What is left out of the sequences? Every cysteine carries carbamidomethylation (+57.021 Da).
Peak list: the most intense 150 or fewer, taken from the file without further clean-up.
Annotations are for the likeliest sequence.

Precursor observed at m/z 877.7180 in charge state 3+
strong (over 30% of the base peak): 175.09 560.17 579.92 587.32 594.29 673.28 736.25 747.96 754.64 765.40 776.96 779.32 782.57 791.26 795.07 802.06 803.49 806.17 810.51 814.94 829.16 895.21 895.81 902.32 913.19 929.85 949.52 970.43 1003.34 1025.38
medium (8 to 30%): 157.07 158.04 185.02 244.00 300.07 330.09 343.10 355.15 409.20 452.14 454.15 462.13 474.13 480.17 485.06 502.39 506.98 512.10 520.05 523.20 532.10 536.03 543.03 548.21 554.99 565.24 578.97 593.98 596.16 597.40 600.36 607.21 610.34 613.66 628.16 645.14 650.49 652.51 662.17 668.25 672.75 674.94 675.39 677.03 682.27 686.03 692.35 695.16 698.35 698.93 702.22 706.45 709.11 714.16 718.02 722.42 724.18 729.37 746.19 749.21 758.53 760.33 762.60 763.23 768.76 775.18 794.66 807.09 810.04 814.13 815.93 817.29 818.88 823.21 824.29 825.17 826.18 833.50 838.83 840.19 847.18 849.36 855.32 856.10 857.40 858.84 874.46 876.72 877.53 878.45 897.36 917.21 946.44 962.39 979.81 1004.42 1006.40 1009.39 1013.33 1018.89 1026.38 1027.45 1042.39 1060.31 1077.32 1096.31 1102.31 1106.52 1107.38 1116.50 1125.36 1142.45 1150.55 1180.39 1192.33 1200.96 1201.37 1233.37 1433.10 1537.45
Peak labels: 175.09 y1, 548.21 b9++, 560.17 y5, 673.28 y6, 768.76 y12++, 810.51 y7, 833.50 y13++, 897.36 y14++, 902.32 b14-H2O++, 970.43 y8, 979.81 b15++, 1150.55 y18++, 1200.96 y19++
Candidates:
* ETTDNNYKEFCQMCHLTQGVR: almost certain, 99%
Modifications: only the fixed ones; Chemical formula: C108H167N33O38S3; Precursor mass error: +0.4 ppm; Backbone bonds with an ion: 10 of 20; Species: Trichodesmium erythraeum; Precursor neutral mass: 2630.132 Da; Order taken from the database: E1-T2, D4-Y7, F10-M13, T17-V20

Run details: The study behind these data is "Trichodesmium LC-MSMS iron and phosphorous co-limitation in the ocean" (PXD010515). The sample was prepared from Trichodesmium erythraeum IMS101. The sample: strain: IMS101. Protein digestion was performed with trypsin. The experiment used Orbitrap Fusion as its mass spectrometer. Expect fragment mass errors of up to 0.5 m/z.